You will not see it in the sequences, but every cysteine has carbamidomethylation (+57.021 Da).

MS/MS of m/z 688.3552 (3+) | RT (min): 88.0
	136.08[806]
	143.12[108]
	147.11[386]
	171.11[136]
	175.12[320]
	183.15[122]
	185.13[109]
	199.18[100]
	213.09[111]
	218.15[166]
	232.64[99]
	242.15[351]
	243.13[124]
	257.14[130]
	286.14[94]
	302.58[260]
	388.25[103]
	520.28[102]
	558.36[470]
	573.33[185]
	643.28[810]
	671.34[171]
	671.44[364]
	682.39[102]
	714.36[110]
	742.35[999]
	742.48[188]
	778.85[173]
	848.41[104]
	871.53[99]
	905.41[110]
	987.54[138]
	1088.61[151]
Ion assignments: y1 +K (147.11) | y2 +A (218.15) | y4 +AV (388.25) | y6 +GL (558.36) | y7 +I (671.44) | y8 +A (742.48) | y9 +E (871.53) | b6 (643.28) | b7 +V (742.35) | b8 +Y (905.41) | a2 (257.14) | a7 (714.36) | int. AV-CO (143.12) | int. AV (171.11) | int. AI (185.13) | int. AAV (242.15) | imm Y (136.08)
Match: HFDTAAVYGTEEAIGLAVAK (99%)
Formula: C93H143N23O30
Intensity explained: 70%
Bonds covered: 10 of 19
Protein: NAD(P)H-dependent oxidoreductase 1 (KK1_027010, A0A151S8E5)

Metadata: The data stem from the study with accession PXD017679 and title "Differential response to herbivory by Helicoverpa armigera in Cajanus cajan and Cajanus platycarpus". Taxon: Cajanus cajan. Leaf protein extraction, FASP digestion with trypsin, C18 stage-tip cleanup, LC-MS/MS on Q Exactive HF. Experimental condition: material: leaf. Digestion: trypsin. Run on Q Exactive HF.